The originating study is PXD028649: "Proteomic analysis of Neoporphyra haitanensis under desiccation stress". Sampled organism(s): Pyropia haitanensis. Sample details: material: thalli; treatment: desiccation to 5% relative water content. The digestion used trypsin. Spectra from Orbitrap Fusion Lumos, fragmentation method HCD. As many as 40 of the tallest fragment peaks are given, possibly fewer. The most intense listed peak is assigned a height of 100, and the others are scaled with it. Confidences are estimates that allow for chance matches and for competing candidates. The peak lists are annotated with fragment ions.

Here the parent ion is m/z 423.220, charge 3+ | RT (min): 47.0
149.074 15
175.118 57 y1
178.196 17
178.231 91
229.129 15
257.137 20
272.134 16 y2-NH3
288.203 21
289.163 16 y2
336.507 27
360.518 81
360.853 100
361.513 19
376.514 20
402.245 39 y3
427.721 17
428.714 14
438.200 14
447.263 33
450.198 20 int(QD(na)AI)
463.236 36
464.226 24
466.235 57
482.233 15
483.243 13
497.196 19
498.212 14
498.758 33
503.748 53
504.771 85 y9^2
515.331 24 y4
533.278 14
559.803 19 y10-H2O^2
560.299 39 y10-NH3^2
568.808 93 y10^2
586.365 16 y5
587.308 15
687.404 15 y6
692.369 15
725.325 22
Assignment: MQDAITAILNR with a sodium ion in place of a proton (+21.982 Da) (unlocalised) [very likely]